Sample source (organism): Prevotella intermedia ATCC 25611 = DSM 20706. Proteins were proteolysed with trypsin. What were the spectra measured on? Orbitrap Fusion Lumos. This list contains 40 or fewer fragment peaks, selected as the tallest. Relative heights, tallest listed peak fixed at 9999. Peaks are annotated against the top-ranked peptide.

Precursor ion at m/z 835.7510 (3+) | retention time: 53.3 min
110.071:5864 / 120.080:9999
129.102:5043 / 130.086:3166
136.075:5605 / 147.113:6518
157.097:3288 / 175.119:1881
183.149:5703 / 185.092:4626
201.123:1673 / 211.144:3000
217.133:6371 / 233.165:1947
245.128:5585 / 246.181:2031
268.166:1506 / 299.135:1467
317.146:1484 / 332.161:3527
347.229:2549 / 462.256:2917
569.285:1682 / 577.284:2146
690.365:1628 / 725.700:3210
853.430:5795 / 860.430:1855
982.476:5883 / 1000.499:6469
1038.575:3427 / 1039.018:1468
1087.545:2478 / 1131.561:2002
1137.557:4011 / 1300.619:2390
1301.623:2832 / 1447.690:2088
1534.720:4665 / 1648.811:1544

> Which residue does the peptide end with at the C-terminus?
K = lysine.

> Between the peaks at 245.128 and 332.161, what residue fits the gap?
The separation is 87.033, consistent with serine (S) at residue mass 87.032.

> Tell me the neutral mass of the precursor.
2504.231 Da, which is the difference m/z − 1.00728 multiplied by 3.

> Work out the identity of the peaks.
y1 = 147.113, y2 = 246.181, y3 = 347.229, y4 = 462.256, y5 = 577.284, y6 = 690.365, y7 = 853.430, y8 = 1000.499, y9 = 1137.557, y9 2+ = 569.285, y10 = 1300.619, y11 = 1447.690, y12 = 1534.720, y17 2+ = 982.476, y18 2+ = 1039.018, y19 2+ = 1087.545, b2 = 245.128, b3 = 332.161, y1-H2O = 129.102, y1-NH3 = 130.086, a2 = 217.133, int(PS-CO) = 157.097, int(PI-CO) = 183.149, int(PS) = 185.092, int(IS) = 201.123, int(PI) = 211.144, int(PIG) = 268.166, int(GSTA) = 317.146, H immonium = 110.071, F immonium = 120.080, Y immonium = 136.075, y10 M+1 = 1301.623

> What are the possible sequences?
* FPSPIGSTAISFYHFYIDDTVK | 99%